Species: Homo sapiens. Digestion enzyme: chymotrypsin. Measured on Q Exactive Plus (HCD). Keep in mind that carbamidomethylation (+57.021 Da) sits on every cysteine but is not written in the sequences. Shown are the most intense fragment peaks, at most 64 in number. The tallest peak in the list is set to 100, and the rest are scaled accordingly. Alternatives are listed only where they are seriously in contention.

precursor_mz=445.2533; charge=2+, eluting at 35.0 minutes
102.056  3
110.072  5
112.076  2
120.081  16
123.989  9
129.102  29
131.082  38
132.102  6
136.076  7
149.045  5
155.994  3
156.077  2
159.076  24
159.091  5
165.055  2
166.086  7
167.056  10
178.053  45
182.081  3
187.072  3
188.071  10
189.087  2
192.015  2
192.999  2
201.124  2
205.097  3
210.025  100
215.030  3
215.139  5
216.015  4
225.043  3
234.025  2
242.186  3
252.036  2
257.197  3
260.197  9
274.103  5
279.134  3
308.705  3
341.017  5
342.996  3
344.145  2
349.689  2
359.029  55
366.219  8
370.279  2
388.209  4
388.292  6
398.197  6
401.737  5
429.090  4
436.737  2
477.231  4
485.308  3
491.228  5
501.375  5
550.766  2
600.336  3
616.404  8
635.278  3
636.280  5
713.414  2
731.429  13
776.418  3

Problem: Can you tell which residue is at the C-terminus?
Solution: Leucine or isoleucine, L/I.

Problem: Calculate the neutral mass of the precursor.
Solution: 888.492 Da [(m/z − 1.00728) × 2].

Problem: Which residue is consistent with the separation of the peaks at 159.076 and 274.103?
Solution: Gap 115.027: aspartate (D), residue mass 115.027.

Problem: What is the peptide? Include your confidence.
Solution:
1. SADDLKKL (confidence 0.99)

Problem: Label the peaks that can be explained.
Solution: 131.082 a2, 132.102 y1, 159.076 b2, 242.186 y2-H2O, 260.197 y2, 274.103 b3, 308.705 y5++, 344.145 int DDL, 366.219 y6++, 370.279 y3-H2O, 388.292 y3, 401.737 y7++, 436.737 precursor-NH3++, 485.308 int DLKK, 501.375 y4, 616.404 y5, 713.414 y6-H2O, 731.429 y6